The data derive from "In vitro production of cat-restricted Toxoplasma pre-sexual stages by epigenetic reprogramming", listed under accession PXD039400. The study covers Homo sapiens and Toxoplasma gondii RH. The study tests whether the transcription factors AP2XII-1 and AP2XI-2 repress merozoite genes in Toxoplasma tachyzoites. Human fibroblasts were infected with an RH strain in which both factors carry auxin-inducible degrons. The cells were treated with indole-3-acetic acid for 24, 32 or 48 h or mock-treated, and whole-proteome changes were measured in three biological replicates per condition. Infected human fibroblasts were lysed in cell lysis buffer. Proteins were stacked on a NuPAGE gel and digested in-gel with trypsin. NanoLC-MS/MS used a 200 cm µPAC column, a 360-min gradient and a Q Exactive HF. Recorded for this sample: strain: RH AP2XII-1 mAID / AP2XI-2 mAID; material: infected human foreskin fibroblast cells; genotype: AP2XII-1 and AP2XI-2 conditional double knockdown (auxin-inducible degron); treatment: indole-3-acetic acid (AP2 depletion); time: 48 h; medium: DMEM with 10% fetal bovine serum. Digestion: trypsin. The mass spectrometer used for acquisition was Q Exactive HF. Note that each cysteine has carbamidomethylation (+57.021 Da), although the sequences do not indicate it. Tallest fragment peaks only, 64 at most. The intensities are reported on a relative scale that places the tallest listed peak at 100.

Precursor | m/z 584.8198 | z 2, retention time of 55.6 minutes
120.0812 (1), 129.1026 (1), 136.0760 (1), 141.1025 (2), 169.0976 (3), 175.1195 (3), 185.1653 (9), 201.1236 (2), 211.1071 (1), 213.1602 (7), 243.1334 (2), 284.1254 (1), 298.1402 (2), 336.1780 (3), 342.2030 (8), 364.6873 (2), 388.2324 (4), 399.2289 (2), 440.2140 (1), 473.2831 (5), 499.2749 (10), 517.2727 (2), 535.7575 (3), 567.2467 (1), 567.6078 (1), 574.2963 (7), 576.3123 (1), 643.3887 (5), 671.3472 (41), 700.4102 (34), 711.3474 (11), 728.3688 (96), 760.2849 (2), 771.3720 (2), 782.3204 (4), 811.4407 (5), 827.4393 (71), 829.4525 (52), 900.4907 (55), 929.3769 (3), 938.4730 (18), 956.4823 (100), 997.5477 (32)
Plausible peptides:
- VIEVGPGEVNR, probability 99%
PTMs: none
Calculated mass: 1167.6248 Da
Precursor mass error: +0.2 ppm
Matched intensity: 63%
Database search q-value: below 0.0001
Protein match: 10 kDa chaperonin, putative (BN1205_021320, A0A0F7V4K0)
Protein's organism: Toxoplasma gondii
Neutral mass: 1167.625 Da
Order taken from the database: V1-I2, V9-N10
Fragment annotation: 175.1195 [y1]; 185.1653 [a2]; 213.1602 [b2]; 243.1334 [internal IE]; 284.1254 [internal PGE]; 336.1780 [y6^2+]; 342.2030 [b3]; 364.6873 [y7^2+]; 388.2324 [y3]; 517.2727 [y4]; 574.2963 [y5]; 576.3123 [precursor-NH3^2+]; 671.3472 [y6]; 711.3474 [y7-NH3]; 728.3688 [y7]; 827.4393 [y8]; 938.4730 [y9-H2O]; 956.4823 [y9]